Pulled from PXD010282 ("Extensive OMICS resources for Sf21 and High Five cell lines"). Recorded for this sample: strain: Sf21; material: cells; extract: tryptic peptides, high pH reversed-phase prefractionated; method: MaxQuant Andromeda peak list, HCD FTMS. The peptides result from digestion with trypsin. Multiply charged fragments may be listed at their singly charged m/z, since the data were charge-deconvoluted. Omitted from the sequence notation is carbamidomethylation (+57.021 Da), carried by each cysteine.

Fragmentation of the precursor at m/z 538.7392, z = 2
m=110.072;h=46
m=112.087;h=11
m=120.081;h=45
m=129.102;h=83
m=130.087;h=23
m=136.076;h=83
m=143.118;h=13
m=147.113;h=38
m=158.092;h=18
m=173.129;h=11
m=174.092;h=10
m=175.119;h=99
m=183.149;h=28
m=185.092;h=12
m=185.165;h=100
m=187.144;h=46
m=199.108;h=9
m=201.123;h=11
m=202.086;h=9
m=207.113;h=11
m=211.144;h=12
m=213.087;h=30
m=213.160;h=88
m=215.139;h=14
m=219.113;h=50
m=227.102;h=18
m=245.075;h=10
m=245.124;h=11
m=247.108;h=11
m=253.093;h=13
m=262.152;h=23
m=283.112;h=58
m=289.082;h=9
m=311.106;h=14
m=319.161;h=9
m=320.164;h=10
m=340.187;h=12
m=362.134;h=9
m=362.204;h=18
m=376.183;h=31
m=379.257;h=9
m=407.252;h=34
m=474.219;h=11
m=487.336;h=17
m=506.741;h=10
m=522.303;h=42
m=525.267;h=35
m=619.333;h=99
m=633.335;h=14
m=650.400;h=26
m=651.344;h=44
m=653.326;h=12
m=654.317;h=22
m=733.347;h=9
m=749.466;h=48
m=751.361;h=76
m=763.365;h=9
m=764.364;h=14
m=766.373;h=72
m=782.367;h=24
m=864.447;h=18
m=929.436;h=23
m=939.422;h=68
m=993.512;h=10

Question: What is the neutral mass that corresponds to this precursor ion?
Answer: The expression (m/z − 1.00728) × 2 evaluates to 1075.464 Da.

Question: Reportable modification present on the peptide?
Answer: Yes. Mods: oxidation on M1.

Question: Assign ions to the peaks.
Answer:
175.119: y1+
262.152: y2+
522.303: y4+
651.344: y5+
766.373: y6+
929.436: y7+
311.106: b2+
158.092: y1-NH3+
245.124: y2-NH3+
633.335: y5-H2O+
247.108: b2-CH4SO+
362.134: b3-CH4SO+
283.112: a2+
506.741: precursor-CH4SO++
112.087: immonium R-NH3
120.081: immonium F
136.076: immonium Y

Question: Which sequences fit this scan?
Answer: M[Oxidation]YDEFLSR (high)